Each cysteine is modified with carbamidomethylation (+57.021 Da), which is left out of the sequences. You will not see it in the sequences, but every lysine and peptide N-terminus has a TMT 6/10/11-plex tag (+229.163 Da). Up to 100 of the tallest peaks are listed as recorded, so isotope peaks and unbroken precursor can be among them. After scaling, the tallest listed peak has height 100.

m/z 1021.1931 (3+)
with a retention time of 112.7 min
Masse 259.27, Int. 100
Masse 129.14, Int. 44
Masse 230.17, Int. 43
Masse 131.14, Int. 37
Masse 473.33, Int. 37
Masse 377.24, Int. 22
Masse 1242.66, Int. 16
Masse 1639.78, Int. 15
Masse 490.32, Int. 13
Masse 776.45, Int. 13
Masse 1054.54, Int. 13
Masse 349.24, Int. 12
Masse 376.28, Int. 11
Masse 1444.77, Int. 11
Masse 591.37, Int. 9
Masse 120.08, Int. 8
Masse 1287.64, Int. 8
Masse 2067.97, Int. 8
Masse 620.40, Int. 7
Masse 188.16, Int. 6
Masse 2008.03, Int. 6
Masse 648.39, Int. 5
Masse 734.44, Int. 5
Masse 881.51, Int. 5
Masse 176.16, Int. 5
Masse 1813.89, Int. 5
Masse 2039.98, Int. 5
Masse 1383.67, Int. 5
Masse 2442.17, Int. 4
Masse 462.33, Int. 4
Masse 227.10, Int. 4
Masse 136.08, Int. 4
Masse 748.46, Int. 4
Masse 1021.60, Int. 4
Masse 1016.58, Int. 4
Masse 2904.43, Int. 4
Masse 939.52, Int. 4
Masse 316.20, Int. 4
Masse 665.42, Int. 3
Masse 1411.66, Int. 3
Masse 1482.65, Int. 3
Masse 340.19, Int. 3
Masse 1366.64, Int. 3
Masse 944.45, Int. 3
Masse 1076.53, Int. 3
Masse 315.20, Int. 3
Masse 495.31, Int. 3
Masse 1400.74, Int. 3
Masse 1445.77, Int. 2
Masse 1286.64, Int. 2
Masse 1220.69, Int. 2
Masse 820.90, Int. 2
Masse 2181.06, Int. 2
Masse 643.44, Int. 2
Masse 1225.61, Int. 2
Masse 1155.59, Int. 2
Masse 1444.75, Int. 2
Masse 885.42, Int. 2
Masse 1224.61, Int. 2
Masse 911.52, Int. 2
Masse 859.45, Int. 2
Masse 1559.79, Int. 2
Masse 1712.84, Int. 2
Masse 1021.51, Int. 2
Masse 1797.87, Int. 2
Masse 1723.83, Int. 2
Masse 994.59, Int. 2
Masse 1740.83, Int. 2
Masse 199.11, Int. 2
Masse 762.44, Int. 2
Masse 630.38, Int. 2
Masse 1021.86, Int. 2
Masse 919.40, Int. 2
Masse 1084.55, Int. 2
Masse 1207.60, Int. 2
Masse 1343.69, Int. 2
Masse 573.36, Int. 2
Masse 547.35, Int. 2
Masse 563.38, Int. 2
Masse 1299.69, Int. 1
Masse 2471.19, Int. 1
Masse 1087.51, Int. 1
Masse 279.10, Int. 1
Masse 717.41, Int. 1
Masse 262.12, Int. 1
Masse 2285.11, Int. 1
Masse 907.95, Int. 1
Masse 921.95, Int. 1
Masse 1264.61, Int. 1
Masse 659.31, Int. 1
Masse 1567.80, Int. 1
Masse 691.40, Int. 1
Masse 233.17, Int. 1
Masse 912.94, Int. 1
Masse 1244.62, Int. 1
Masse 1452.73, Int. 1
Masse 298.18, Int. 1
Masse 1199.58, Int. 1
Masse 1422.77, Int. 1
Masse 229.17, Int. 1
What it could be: not identified

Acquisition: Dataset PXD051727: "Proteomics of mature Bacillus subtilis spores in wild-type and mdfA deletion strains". Taxon: Bacillus subtilis PY79. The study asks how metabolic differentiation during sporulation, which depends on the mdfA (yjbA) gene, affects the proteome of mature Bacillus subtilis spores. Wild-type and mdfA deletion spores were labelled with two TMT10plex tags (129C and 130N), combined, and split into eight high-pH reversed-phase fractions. Proteins were digested with trypsin. Instrument for these spectra: Orbitrap Fusion.